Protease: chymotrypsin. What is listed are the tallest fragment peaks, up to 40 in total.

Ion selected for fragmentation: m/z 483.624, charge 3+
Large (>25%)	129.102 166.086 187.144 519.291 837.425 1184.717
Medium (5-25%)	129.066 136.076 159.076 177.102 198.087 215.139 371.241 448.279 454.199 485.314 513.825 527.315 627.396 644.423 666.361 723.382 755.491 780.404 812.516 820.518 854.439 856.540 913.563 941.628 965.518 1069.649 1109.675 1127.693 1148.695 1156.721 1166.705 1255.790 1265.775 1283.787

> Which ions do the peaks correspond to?
166.086 y1 +F, 215.139 b2 +TI, 371.241 b3 +R, 627.396 b6 +KGA, 755.491 b7 +K, 856.540 b8 +T, 485.314 b9(2+) +I, 513.825 b10(2+) +G, 1127.693 b11 +T, 1184.717 b12 +G, 1283.787 b13 +V, 1109.675 b11-H2O, 1166.705 b12-H2O, 1265.775 b13-H2O, 187.144 a2, 1156.721 a12, 1255.790 a13, 129.066 int GA, 159.076 int GT

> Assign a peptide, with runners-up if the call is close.
TIRKGAKTIGTGVF - 99%

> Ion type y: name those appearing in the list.
y1.

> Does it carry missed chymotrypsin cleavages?
Count: 0.

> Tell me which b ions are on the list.
b2, b3, b6, b7, b8, b9, b10, b11, b12 and b13.

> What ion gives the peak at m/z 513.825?
The peak at m/z 513.825 is assigned to b10(2+), which represents the first 10 residues (TIRKGAKTIG), charge 2+.